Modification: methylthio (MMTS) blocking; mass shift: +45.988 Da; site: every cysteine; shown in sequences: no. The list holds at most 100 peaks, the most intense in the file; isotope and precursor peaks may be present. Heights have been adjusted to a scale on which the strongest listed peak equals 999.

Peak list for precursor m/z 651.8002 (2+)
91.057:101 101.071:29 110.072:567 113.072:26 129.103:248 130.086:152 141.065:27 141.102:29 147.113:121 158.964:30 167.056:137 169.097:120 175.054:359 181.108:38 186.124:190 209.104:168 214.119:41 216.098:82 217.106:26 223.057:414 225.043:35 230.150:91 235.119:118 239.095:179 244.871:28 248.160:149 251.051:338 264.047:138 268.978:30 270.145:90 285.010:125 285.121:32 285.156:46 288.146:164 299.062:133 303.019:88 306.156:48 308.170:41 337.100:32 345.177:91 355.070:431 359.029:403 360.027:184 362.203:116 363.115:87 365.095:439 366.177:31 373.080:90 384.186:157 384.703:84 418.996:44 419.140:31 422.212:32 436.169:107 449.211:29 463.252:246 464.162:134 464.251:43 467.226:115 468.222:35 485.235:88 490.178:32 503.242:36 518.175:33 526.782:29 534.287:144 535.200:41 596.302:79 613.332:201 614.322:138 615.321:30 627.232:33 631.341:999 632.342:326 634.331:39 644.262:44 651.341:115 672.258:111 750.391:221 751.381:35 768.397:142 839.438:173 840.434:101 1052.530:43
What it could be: {"TCNVAHPATNTK": 0.99}
Mods: only the fixed ones
Formula: C52H87N17O18S2
Mass error: +0.2 ppm
Backbone bonds with an ion: 10 of 11
Residues whose order the peaks leave open: T1-C2
Annotation: 110.072 is immonium H | 129.103 is y1-H2O | 130.086 is y1-NH3 | 141.102 is int. PA-CO | 147.113 is y1 | 169.097 is int. PA | 181.108 is int. AH-CO | 186.124 is int. NV-CO | 209.104 is int. AH | 214.119 is int. NV | 216.098 is int. TN | 223.057 is a2 | 230.150 is y2-H2O | 235.119 is int. HP | 248.160 is y2 | 251.051 is b2 | 264.047 is int. CN | 270.145 is int. PAT | 285.156 is int. NVA | 306.156 is int. AHP | 308.170 is int. VAH | 337.100 is a3 | 345.177 is y3-NH3 | 362.203 is y3 | 363.115 is int. CNV | 365.095 is b3 | 384.186 is int. PATN | 384.703 is y7++ | 422.212 is int. NVAH | 436.169 is a4 | 463.252 is y4 | 464.162 is b4 | 464.251 is y4 M+1 | 485.235 is int. PATNT | 518.175 is b5-NH3 | 526.782 is y10++ | 534.287 is y5 | 535.200 is b5 | 613.332 is y6-H2O | 631.341 is y6 | 632.342 is y6 M+1 | 644.262 is a6 | 672.258 is b6 | 750.391 is y7-H2O | 768.397 is y7 | 839.438 is y8 | 840.434 is y8 M+1

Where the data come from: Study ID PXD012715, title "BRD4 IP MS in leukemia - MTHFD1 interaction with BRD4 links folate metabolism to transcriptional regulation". The sample is from Homo sapiens. The peptides come from proteins digested with trypsin. Fragmentation: HCD; instrument: Q Exactive.